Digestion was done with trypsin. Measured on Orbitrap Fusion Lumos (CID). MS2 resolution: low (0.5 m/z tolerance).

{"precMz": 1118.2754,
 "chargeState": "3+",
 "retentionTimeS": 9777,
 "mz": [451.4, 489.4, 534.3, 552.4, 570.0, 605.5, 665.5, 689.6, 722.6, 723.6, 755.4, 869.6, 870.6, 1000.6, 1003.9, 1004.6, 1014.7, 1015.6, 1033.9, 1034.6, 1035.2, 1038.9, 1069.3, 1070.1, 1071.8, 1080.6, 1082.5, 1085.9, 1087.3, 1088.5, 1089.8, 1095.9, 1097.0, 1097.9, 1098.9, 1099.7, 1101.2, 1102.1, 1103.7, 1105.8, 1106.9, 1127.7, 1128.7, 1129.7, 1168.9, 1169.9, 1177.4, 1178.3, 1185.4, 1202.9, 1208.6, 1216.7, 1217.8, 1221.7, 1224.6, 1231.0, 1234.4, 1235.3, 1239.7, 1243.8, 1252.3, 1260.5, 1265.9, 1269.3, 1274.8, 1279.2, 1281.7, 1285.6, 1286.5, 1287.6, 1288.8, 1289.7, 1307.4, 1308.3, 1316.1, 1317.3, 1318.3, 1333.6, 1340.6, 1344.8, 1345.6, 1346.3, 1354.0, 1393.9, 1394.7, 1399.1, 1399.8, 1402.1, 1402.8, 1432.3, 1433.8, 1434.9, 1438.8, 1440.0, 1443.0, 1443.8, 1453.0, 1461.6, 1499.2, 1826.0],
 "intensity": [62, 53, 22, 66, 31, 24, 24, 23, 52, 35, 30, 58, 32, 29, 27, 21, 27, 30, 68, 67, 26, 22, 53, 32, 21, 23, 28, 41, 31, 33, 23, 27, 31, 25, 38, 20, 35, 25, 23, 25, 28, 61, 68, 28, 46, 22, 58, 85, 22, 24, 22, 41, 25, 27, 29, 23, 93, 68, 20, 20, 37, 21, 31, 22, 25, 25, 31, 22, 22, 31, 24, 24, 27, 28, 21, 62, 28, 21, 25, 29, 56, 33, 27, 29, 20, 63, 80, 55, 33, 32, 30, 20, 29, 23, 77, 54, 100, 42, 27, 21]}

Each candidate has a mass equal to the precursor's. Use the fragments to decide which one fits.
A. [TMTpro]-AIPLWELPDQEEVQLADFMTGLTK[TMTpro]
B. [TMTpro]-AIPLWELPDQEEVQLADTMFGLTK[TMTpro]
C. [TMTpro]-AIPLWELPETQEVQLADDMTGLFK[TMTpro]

B.

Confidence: 90%
Assignments:
ion	m/z
y1	451.4
y2	552.4
y3	665.5
y4	722.6
y5	869.6
y6	1000.6
y8	1216.7
y9	1287.6
b2	489.4
b6	1014.7
b7	1127.7
b8	1224.6
b15 2+	1033.9
b16 2+	1069.3
b18 2+	1177.4
b20 2+	1316.1
b21 2+	1344.8
b20-H2O 2+	1307.4
b23-H2O 2+	1443.0
y5 13C	870.6
y8 13C	1217.8
y9 13C	1288.8